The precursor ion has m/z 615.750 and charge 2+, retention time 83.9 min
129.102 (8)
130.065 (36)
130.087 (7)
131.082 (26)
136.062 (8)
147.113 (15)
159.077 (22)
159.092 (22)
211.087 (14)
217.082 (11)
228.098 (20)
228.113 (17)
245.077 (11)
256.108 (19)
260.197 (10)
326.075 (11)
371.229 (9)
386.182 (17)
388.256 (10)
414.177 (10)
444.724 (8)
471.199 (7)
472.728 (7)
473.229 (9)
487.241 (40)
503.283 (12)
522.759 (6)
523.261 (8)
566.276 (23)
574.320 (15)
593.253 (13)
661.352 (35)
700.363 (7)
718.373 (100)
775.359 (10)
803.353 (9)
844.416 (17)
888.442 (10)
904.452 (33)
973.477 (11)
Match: DELS[Phospho]LEDSSR - probable
Molecular formula: C45H76N13O25P | Monoisotopic mass: 1229.4813 Da | Explained intensity: 9% | From protein: Stromal interaction molecule 2 (Stim2, P83093) | Organism: Mus musculus | Precursor neutral mass: 1229.485 Da
Peak labels:
129.102 (8) (n/a)
130.065 (36) (n/a)
130.087 (7) (n/a)
131.082 (26) (n/a)
136.062 (8) (n/a)
147.113 (15) (n/a)
159.077 (22) (n/a)
159.092 (22) (n/a)
211.087 (14) (n/a)
217.082 (11) (a2)
228.098 (20) (n/a)
228.113 (17) (n/a)
245.077 (11) (b2)
256.108 (19) (n/a)
260.197 (10) (n/a)
326.075 (11) (n/a)
371.229 (9) (n/a)
386.182 (17) (n/a)
388.256 (10) (n/a)
414.177 (10) (n/a)
444.724 (8) (y8-H3PO4(2+))
471.199 (7) (n/a)
472.728 (7) (n/a)
473.229 (9) (n/a)
487.241 (40) (n/a)
503.283 (12) (n/a)
522.759 (6) (n/a)
523.261 (8) (n/a)
566.276 (23) (n/a)
574.320 (15) (n/a)
593.253 (13) (y5)
661.352 (35) (n/a)
700.363 (7) (n/a)
718.373 (100) (n/a)
775.359 (10) (y7-H3PO4)
803.353 (9) (n/a)
844.416 (17) (n/a)
888.442 (10) (y8-H3PO4)
904.452 (33) (n/a)
973.477 (11) (n/a)

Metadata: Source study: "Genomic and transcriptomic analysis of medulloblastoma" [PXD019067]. The origin of the sample is Mus musculus. The study asks how loss of the nuclear-envelope phosphatase CTDNEP1 drives MYC-amplified medulloblastoma. Label-free phosphoproteomics compared primary cerebellar neural progenitor cells from Ctdnep1 conditional knockout mice with control mice to find candidate CTDNEP1 substrates. Sample details: material: cerebellar neural progenitor cells (primary culture); extract: phosphopeptides. Digestion of the proteins employed trypsin. Measurements were performed with LTQ Orbitrap Elite as the instrument.